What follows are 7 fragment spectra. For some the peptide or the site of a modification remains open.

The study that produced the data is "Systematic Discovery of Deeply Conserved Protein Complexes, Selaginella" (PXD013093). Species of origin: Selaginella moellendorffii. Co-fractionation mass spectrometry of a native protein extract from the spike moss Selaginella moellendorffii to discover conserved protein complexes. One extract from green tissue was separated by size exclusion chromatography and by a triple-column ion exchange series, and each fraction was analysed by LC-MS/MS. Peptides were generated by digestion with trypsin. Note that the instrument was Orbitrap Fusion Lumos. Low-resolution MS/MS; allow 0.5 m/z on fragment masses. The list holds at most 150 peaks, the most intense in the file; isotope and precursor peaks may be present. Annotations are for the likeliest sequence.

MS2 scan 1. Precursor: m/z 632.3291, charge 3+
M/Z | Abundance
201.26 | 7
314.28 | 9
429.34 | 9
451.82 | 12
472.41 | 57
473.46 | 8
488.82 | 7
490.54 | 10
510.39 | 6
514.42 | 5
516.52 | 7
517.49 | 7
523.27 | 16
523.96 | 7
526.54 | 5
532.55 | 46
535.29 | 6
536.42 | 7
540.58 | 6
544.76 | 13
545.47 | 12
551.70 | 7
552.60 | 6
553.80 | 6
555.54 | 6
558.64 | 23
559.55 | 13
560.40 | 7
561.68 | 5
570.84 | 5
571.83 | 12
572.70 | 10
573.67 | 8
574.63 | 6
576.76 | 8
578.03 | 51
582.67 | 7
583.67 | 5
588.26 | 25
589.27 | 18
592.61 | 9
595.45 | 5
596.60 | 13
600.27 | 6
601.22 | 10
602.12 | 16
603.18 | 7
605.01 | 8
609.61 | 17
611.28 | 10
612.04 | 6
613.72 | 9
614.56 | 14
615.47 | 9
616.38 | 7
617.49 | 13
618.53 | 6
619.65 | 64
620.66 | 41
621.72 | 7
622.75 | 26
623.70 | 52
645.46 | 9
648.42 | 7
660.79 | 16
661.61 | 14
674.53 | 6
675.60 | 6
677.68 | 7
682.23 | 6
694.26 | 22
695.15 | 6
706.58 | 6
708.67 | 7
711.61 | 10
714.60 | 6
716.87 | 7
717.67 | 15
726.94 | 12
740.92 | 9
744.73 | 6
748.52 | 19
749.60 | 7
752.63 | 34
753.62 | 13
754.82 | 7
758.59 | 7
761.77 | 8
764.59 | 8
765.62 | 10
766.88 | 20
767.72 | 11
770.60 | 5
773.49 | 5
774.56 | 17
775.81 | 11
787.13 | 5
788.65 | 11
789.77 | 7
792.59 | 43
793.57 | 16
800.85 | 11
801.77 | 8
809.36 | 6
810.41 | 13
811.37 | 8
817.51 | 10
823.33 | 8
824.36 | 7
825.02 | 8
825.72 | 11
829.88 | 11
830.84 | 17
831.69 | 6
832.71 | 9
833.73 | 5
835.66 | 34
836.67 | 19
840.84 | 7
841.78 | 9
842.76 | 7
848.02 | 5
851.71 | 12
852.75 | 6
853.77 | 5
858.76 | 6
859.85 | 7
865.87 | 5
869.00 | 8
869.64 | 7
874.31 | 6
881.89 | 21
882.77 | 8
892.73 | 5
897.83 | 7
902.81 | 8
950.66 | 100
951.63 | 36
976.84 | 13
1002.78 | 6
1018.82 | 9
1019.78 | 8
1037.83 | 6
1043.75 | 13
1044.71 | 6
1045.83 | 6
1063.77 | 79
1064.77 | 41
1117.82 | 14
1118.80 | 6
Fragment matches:
490.54 y9 2+
571.83 b11 2+
592.61 y11 2+
726.94 y14 2+
752.63 y7
753.62 y7 isotope
766.88 b14 2+
810.41 b15 2+
841.78 y16 2+
Sequences that fit:
- VLDNPTAFGQVYNISGAK isolated at M+1 (confidence 55%)

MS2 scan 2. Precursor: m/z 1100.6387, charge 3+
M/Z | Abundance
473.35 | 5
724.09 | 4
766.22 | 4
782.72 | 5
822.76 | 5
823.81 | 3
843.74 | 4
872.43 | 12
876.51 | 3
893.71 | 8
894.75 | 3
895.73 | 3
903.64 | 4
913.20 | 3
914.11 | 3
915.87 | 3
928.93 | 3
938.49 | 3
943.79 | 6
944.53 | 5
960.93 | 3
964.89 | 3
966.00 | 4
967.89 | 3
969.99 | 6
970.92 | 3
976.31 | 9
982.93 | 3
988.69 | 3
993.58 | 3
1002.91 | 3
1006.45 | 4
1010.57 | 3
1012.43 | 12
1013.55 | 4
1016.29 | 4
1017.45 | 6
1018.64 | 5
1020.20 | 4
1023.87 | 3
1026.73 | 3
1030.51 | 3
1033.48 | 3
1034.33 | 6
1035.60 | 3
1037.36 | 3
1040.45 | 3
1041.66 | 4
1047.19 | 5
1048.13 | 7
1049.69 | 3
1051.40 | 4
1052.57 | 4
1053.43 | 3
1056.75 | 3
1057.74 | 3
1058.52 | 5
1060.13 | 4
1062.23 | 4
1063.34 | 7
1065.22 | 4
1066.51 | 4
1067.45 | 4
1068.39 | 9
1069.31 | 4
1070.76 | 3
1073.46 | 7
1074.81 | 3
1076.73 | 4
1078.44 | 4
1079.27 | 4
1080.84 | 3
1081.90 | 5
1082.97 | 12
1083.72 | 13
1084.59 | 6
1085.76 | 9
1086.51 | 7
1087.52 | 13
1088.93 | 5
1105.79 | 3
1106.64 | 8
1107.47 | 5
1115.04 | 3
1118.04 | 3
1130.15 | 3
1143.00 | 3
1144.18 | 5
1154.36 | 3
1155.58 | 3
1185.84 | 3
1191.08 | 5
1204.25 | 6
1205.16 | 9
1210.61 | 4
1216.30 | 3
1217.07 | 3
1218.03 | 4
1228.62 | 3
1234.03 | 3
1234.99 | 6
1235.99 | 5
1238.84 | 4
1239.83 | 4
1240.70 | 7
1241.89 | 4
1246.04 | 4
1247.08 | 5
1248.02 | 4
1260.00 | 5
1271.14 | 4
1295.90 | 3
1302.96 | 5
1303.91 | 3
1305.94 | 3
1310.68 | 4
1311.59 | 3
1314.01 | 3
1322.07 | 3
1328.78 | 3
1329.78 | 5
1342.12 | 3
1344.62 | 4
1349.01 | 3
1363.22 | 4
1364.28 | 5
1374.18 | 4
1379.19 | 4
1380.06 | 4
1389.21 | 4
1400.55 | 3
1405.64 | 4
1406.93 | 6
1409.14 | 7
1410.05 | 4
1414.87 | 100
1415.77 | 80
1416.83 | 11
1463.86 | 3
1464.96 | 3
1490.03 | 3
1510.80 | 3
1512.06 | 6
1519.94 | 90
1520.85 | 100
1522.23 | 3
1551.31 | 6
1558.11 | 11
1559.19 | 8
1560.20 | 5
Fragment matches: nothing assigned
Sequences that fit: no confident match

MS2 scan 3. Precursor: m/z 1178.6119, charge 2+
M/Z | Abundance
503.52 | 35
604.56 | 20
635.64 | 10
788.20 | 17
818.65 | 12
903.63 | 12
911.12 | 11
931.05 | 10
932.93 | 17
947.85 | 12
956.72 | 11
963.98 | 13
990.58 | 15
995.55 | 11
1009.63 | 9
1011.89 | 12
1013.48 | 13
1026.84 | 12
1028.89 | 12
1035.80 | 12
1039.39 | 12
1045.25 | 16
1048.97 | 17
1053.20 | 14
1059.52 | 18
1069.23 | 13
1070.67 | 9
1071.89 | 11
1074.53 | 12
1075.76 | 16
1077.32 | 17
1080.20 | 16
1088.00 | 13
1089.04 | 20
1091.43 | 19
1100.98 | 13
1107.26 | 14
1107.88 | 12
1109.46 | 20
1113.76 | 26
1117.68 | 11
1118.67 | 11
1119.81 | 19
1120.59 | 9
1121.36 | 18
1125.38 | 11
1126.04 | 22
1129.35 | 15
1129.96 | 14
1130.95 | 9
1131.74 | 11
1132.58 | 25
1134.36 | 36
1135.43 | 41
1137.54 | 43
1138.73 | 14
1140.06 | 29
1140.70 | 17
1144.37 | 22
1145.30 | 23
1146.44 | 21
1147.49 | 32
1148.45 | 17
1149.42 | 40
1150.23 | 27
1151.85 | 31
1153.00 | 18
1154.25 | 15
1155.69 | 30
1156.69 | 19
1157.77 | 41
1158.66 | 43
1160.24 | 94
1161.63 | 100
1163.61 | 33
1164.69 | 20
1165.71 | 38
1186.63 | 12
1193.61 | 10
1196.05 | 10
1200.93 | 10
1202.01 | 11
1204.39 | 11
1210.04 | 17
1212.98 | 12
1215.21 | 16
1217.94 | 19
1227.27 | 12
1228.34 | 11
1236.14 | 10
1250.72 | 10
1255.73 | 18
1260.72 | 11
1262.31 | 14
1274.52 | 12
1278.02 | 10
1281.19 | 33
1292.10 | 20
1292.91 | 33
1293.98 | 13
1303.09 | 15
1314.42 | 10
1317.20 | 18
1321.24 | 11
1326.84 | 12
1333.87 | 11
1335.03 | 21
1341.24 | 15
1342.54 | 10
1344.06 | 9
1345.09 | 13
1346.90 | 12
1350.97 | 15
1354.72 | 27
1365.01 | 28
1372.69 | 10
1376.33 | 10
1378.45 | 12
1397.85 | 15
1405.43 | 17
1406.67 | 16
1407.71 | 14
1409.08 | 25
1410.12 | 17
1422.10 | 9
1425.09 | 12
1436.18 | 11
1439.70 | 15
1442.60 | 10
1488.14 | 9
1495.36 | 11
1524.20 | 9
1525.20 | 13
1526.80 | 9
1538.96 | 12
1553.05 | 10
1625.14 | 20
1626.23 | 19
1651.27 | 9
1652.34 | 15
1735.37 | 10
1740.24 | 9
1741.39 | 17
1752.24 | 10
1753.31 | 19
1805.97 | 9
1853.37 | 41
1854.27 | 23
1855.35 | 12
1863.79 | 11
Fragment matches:
503.52 y5 or b5
604.56 y6
818.65 y8
1075.76 b10
1151.85 y11
1153.00 y11 isotope
1409.08 y13
1410.12 y13 isotope
1625.14 y15
1626.23 y15 isotope
1740.24 y16
1853.37 y17 or b17
Sequences that fit:
- FLGGQLDTDKEGYILTTPGTTK isolated at M+1 (confidence 30%)

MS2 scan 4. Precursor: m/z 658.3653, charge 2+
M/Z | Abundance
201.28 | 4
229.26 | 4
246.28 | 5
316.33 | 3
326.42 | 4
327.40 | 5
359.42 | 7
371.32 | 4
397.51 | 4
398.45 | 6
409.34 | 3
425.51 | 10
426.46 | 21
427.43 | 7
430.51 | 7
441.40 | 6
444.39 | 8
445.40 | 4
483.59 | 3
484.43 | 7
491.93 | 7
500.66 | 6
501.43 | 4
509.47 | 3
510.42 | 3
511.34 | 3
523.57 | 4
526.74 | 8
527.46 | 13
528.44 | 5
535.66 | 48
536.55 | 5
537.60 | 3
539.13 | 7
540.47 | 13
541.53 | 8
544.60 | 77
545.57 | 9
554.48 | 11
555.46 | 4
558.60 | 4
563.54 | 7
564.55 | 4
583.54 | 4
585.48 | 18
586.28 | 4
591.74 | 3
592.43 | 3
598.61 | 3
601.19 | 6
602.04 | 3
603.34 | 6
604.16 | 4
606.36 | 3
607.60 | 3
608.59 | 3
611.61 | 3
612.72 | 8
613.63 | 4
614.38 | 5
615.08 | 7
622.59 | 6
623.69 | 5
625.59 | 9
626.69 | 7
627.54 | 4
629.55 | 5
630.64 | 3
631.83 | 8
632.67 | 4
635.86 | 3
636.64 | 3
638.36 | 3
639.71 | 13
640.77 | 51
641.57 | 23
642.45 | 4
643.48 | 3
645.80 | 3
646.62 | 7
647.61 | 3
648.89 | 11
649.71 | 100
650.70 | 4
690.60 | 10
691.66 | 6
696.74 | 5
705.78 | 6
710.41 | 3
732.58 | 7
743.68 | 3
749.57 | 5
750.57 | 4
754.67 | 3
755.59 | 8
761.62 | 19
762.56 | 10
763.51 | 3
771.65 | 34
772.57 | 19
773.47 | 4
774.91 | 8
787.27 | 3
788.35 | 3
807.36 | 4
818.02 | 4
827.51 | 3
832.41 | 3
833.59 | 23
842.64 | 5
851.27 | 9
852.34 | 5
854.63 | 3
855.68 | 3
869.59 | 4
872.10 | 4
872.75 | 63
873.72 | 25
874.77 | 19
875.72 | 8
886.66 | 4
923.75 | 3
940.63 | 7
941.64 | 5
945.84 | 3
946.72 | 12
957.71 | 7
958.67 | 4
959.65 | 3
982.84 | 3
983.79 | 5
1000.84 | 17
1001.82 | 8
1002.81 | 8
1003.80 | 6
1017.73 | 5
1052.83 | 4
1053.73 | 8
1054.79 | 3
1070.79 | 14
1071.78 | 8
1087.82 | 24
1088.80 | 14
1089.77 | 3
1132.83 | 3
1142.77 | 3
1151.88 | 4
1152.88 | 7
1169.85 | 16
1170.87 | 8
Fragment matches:
201.28 a2
316.33 b3
359.42 y3
426.46 b4-H2O
430.51 y4
444.39 b4
527.46 b5-H2O
535.66 y10-H2O 2+
544.60 y5
649.71 precursor-H2O 2+
755.59 b7-NH3
771.65 y7
869.59 b8-NH3
872.75 y8
873.72 y8 isotope
886.66 b8
940.63 b9-NH3
941.64 b9-NH3 isotope
957.71 b9
958.67 b9 isotope
983.79 y9-NH3
1000.84 y9
1001.82 y9 isotope
1053.73 b10-NH3
1054.79 b10-NH3 isotope
1070.79 b10
1071.78 b10 isotope
1087.82 y10
1088.80 y10 isotope
1169.85 b11
1170.87 b11 isotope
Sequences that fit:
- N(deam)LSQTNLNALVK (confidence 85%)
- NLSQ(deam)TNLNALVK (confidence 10%)
Localization is not certain.
Modified residues: deamidation on N1
Mass error: +1.3 ppm
Intensity explained: 44%
Cleavages seen: 9 of 11
Stretches of unproven order: N1-L2, N6-L7

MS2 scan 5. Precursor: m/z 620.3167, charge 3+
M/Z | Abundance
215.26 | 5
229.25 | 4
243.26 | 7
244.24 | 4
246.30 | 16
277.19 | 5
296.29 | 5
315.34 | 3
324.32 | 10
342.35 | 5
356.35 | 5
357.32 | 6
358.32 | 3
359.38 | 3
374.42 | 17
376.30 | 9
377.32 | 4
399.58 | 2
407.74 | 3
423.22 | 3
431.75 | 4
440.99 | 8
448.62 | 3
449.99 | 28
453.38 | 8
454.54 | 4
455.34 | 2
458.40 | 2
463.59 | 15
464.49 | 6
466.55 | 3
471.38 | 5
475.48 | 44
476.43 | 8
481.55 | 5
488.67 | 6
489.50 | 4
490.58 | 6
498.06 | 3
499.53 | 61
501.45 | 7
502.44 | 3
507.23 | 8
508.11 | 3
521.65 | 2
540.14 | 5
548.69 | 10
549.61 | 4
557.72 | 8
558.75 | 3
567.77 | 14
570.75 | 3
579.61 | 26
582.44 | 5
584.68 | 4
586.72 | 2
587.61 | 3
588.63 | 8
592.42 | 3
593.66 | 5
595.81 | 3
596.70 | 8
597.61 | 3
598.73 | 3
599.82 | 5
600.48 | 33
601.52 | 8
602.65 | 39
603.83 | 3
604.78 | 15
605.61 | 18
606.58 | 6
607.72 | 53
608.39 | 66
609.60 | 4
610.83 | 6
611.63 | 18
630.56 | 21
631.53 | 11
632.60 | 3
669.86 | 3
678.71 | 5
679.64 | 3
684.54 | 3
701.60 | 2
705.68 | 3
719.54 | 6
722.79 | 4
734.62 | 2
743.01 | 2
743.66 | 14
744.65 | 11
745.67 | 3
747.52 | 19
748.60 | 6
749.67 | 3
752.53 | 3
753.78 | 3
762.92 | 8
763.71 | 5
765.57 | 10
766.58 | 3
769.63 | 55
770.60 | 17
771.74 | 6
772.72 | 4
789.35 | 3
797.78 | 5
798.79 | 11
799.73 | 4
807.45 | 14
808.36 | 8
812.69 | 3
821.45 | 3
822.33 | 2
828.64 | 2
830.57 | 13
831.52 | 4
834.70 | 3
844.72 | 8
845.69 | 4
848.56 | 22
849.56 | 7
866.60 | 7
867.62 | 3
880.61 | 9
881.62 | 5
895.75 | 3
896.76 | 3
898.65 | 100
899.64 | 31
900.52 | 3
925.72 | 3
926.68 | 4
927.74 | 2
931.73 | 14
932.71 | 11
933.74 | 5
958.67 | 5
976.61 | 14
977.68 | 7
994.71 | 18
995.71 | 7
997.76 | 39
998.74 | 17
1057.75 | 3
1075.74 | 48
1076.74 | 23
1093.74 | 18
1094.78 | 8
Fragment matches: nothing assigned
Sequences that fit: unknown

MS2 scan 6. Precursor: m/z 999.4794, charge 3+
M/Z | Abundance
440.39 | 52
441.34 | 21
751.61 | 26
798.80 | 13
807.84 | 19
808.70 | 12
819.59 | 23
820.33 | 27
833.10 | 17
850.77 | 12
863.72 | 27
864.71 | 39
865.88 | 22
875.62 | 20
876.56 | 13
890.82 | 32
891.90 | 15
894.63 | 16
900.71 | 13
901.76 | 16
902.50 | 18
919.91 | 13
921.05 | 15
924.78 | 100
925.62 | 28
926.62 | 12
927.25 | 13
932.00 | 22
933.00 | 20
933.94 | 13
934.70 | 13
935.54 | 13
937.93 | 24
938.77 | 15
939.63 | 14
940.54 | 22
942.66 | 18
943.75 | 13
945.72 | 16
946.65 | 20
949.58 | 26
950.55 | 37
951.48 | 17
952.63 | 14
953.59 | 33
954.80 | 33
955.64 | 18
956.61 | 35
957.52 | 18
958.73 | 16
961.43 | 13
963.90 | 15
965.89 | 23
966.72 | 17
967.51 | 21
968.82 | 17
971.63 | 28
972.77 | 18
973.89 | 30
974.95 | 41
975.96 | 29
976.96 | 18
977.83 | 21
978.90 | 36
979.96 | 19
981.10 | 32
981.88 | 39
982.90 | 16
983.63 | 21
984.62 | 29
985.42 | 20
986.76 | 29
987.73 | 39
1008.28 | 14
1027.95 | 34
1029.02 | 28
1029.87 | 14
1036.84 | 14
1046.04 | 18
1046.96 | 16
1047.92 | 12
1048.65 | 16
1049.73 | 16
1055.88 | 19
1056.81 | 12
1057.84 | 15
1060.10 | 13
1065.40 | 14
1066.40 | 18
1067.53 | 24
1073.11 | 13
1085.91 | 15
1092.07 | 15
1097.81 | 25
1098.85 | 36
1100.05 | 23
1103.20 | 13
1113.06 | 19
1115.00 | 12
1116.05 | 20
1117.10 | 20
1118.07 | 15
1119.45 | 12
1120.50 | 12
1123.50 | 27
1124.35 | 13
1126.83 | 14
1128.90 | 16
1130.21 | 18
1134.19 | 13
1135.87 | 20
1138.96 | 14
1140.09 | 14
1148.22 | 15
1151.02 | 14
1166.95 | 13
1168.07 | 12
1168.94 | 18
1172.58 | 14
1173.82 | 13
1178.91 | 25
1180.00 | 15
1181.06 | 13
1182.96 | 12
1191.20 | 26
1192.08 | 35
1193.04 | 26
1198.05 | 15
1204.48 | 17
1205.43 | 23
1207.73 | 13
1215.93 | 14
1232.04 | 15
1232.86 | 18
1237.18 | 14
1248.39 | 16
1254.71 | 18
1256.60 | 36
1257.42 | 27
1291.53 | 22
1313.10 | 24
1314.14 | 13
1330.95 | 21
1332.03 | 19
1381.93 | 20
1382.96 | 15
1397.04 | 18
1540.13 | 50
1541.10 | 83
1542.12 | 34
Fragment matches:
864.71 y8
865.88 y8 isotope
890.82 b14 2+
1098.85 y19 2+
1120.50 b9
1192.08 y20 2+
1256.60 y21 2+
1313.10 y22 2+
Sequences that fit:
- LAWIEWSHPN(deam)M(ox)PWDSTYLYVGDIGK isolated at M+1 (confidence 90%)
Modified residues: deamidation on N10 and oxidation on M11
Intensity explained: 7%
Cleavages seen: 7 of 24
Stretches of unproven order: L1-W3, S7-P9, N10-D14, S15-Y17, L18-K25

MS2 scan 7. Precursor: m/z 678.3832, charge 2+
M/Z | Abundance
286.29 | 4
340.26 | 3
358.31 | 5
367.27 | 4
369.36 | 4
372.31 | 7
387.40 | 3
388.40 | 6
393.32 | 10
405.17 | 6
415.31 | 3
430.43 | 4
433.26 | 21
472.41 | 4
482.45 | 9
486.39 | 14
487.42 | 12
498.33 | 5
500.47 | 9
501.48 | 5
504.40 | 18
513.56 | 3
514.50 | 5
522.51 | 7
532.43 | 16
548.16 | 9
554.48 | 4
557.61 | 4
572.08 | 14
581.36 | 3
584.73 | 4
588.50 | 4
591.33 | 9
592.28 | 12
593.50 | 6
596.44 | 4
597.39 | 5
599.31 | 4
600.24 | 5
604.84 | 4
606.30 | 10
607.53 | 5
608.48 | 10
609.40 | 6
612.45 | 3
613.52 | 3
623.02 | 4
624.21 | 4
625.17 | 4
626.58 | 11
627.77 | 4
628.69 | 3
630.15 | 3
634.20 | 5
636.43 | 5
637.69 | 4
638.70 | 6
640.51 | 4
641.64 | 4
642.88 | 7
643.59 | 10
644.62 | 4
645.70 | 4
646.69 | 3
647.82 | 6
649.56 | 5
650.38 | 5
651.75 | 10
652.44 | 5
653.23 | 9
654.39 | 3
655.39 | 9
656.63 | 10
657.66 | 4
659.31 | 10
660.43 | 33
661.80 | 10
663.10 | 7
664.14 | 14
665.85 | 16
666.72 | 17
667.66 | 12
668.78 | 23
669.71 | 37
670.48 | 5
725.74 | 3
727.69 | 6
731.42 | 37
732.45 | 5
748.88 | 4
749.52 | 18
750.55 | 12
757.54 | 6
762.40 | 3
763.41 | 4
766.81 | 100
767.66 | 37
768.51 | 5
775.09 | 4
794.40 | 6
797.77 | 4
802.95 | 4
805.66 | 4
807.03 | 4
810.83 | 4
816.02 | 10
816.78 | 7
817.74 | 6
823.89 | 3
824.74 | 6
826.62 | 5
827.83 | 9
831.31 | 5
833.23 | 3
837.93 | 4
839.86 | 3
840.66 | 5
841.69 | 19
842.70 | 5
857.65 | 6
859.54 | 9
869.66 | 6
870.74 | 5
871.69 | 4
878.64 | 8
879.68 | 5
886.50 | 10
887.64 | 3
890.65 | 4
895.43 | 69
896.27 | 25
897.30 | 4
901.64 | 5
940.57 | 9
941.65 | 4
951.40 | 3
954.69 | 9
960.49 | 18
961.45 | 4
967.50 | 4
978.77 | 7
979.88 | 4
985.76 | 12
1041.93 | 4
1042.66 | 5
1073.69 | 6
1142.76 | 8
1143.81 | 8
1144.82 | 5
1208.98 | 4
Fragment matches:
286.29 b3
415.31 b4
486.39 y4
599.31 y5
668.78 precursor-H2O 2+
669.71 precursor-NH3 2+
841.69 y7
842.70 y7 isotope
940.57 y8
941.65 y8 isotope
Sequences that fit:
- GDLEVNKLPLEK isolated at M+1 (confidence 30%)
- AWLEARGRQLR (confidence 15%)
The evidence is split between these peptides.